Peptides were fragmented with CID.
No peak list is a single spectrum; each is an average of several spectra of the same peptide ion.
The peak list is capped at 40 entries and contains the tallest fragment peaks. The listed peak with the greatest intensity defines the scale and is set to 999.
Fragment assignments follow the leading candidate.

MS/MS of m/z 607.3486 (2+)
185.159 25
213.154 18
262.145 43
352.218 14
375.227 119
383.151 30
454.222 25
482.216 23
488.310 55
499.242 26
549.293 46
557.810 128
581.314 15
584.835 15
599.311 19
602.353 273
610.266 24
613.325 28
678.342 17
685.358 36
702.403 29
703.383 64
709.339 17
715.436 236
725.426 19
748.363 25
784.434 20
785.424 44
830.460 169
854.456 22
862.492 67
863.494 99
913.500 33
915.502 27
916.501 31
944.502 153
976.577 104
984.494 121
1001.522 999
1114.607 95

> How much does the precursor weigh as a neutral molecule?
1212.683 Da = 2 × (m/z − 1.00728).

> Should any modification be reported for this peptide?
No, there is none to report.

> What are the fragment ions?
185.159 = a2, 213.154 = b2, 262.145 = y2, 375.227 = y3, 482.216 = b5-NH3, 488.310 = y4, 499.242 = b5, 549.293 = y10-NH3 2+, 557.810 = y10 2+, 602.353 = y5, 709.339 = b7-NH3, 715.436 = y6, 830.460 = y7, 944.502 = y8, 984.494 = y9-NH3, 1001.522 = y9, 1114.607 = y10

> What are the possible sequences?
  VIGNDLNLISR (confidence 99%)